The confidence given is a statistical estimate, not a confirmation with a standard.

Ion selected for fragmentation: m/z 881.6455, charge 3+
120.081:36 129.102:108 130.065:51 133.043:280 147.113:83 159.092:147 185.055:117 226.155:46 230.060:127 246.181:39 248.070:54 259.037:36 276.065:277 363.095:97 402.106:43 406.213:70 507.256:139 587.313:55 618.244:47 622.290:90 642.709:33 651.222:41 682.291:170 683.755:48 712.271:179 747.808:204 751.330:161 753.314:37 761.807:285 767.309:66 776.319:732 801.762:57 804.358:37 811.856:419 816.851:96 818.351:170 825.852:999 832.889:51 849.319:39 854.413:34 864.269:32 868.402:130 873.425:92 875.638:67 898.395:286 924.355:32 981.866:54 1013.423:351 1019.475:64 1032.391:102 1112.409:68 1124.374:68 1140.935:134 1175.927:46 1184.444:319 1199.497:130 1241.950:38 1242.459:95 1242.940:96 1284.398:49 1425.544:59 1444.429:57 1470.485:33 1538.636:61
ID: C[+57.0215]DSGC[+57.0215]TDRGDC[+57.0215]C[+57.0215]WDFEDTC[+57.0215]VK
Est. probability: 99%
Modified residues: carbamidomethylation on C1, carbamidomethylation on C5, carbamidomethylation on C11, carbamidomethylation on C12 and carbamidomethylation on C19
Precursor error: -3.4 ppm
Matched intensity: 43%
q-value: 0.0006
Source protein: Ectonucleotide pyrophosphatase/phosphodiesterase family member 3 (Enpp3, P97675)
Residues: 72-92
Species: Rattus norvegicus
Residues whose order the peaks leave open: R8-D10
What each peak is:
- 120.081: immonium F
- 129.102: y1-H2O
- 133.043: a1
- 147.113: y1
- 159.092: immonium W
- 246.181: y2
- 248.070: a2
- 276.065: b2
- 363.095: b3
- 402.106: b4-H2O
- 406.213: y3
- 507.256: y4
- 622.290: y5
- 642.709: b11^2+
- 751.330: y6
- 864.269: b14-H2O^2+
- 875.638: precursor-H2O^3+
- 898.395: y7
- 924.355: y14^2+
- 981.866: y15^2+
- 1013.423: y8
- 1032.391: y16^2+
- 1112.409: y17^2+
- 1124.374: b10
- 1140.935: y18^2+
- 1175.927: y19-NH3^2+
- 1184.444: y19^2+
- 1199.497: y9
- 1241.950: y20^2+
- 1242.459: y20^2+ iso1
- 1284.398: b11
- 1444.429: b12

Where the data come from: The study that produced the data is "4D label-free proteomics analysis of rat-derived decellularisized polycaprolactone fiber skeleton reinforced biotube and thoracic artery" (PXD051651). This sample is of Rattus norvegicus origin. The sample: material: decellularized polycaprolactone fiber reinforced biotube. Protease for the digest: trypsin. Spectra from Orbitrap Fusion, fragmentation method HCD.